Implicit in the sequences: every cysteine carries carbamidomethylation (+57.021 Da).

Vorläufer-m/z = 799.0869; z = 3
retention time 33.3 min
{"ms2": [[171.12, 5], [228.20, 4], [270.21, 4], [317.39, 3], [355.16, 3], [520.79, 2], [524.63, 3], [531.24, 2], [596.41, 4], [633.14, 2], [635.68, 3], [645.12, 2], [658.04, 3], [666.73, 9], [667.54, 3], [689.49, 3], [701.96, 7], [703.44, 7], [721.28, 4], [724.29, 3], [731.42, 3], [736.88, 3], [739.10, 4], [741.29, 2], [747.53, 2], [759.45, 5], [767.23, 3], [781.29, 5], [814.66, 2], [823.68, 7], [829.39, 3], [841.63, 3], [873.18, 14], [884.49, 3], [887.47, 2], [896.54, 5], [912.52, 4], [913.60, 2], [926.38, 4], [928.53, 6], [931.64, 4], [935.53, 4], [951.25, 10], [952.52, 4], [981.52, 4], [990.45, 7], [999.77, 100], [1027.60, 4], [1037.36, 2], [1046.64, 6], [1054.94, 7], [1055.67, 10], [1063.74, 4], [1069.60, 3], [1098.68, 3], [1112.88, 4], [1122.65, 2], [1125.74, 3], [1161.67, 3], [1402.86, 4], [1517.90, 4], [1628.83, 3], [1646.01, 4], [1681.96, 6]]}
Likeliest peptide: AVVQPGVVQDQLDDRLTEDGLK
Chance of being right: 99%
Modified residues: none; Elemental formula: C102H171N29O37; Share of listed intensity explained: 53%; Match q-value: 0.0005; Precursor neutral mass: 2394.239 Da; Order not shown by the fragments: A1-V2, G6-V7, Q11-L12, R15-D19, G20-K22
Fragment matches:
y3	317.39
y8	931.64
y9	1046.64
y10	1161.67
y12	1402.86
y12++	701.96
y13	1517.90
y13++	759.45
y14	1646.01
y14++	823.68
y15++	873.18
y17++	951.25
y18++	999.77
y19++	1063.74
b2	171.12
b3	270.21
b13-H2O++ or y18+++	666.73

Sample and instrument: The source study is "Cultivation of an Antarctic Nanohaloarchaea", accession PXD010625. The sample: run type: fraction series; organism: Candidatus Nanohaloarchaeum antarcticus with Halorubrum lacusprofundi (enrichment co-culture); material: cells (whole cell protein extract); extract: SDS-PAGE gel slice, in-gel trypsin digest; fraction: gel slice 175-315 kDa. The peptides come from proteins digested with trypsin. Spectra from Orbitrap Fusion Lumos. Fragments were measured at unit resolution, so match them within 0.5 m/z.